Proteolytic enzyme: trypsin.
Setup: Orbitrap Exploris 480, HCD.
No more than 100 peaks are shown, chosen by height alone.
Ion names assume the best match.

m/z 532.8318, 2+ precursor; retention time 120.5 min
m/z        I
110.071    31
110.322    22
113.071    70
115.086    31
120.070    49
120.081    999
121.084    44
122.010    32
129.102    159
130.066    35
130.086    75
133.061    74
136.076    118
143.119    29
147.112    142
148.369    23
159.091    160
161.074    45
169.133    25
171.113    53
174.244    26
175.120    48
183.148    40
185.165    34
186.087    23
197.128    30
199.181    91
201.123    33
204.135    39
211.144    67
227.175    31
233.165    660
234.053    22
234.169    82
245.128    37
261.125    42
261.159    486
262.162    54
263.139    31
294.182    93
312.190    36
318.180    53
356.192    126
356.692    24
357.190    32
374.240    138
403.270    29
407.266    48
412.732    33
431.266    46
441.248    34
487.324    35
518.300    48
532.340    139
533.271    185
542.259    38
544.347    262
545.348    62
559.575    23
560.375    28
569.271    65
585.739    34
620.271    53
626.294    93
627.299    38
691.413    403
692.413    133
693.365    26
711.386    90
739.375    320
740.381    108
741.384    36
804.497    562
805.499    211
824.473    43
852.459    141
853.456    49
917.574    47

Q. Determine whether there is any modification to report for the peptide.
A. No reportable modification.

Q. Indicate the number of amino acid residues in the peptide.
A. A total of 10 residues.

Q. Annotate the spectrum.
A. {"120.081": "immonium F", "121.084": "immonium F iso1", "129.102": "y1-H2O+", "130.086": "y1-NH3+", "143.119": "internal-GL-CO", "147.112": "y1+", "171.113": "internal-GL", "199.181": "internal-LL-CO", "204.135": "y2+", "227.175": "internal-LL", "233.165": "a2+", "234.169": "a2+ iso1", "261.159": "b2+", "262.162": "b2+ iso1", "318.180": "internal-LFG", "374.240": "b3+", "431.266": "internal-LLFG", "487.324": "y5+", "544.347": "y6+", "545.348": "y6+ iso1", "691.413": "b6+", "692.413": "b6+ iso1", "804.497": "b7+", "805.499": "b7+ iso1", "917.574": "y9+"}

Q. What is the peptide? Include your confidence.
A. FLLFGLLGGK (prob. 99%)